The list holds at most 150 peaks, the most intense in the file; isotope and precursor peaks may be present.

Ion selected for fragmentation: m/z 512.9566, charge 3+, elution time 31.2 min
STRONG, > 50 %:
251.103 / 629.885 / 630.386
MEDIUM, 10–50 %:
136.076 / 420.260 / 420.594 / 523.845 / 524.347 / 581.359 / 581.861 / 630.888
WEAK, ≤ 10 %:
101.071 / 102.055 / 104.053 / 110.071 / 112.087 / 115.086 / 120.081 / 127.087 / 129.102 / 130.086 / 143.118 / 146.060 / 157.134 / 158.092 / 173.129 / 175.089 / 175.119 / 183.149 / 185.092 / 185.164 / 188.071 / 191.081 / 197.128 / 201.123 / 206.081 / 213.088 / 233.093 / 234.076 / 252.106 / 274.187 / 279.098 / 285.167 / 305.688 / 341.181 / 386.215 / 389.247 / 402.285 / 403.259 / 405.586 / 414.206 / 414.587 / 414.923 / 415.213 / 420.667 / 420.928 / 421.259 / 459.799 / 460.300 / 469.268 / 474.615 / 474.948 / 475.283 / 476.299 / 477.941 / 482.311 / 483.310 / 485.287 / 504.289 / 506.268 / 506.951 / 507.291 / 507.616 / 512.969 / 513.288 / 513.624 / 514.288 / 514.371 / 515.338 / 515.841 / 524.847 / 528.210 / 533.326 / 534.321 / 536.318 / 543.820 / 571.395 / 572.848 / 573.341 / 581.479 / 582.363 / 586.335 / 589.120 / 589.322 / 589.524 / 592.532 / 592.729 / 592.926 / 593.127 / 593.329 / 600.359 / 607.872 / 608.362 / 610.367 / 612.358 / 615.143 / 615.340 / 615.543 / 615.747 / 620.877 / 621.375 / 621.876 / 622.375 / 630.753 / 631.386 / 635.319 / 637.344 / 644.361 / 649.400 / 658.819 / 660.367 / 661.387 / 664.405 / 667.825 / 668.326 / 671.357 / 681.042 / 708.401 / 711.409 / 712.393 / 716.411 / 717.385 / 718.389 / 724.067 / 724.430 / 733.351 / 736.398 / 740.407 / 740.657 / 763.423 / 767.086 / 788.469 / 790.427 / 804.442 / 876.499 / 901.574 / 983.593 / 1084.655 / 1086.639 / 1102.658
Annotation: 175.119: y1, 389.247: y3, 536.318: y4, 649.400: y5, 403.259: y6(2+), 459.799: y7(2+), 523.845: y8(2+), 581.359: y9(2+), 629.885: y10(2+), 420.260: y10(3+), 711.409: y11(2+), 474.615: y11(3+), 279.098: b2, 158.092: y1-NH3, 788.469: y6-NH3, 515.338: y8-NH3(2+), 572.848: y9-NH3(2+), 620.877: y10-H2O(2+), 621.375: y10-NH3(2+), 251.103: a2, 506.951: precursor-H2O(3+), 185.092: internal PD-CO, 213.088: internal PD, 341.181: internal PDK, 610.367: internal PDKLR, 112.087: imm. R-NH3, 120.081: imm. F, 136.076: imm. Y, 252.106: a2 13C, 420.594: y10(3+) 13C, 420.928: y10(3+) 13C2, 421.259: y10(3+) 13C3, 460.300: y7(2+) 13C, 474.948: y11(3+) 13C, 475.283: y11(3+) 13C2, 515.841: y8-NH3(2+) 13C, 524.347: y8(2+) 13C, 524.847: y8(2+) 13C2, 581.861: y9(2+) 13C, 582.363: y9(2+) 13C2, 621.876: y10-NH3(2+) 13C, 622.375: y10-NH3(2+) 13C2, 630.386: y10(2+) 13C, 630.888: y10(2+) 13C2, 631.386: y10(2+) 13C3
Hits:
1) DYPDKLRLFITR	99%
PTMs: none
Calculated mass: 1535.8460 Da
Error: +1.3 ppm
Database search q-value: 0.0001
From protein: Transcription antitermination protein NusB (nusB, B2UNF0)
Protein's organism: Akkermansia muciniphila
Neutral mass: 1535.848 Da

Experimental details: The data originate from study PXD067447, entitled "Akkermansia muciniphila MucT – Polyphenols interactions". The sample was taken from Akkermansia muciniphila ATCC BAA-835. Sample details: strain: MucT (ATCC BAA-835); material: cells; medium: basal medium; treatment: vehicle control; time: 12 h. Enzyme used for proteolysis: trypsin. The measurements used Orbitrap Exploris 480 as the mass spectrometer and HCD for fragmentation.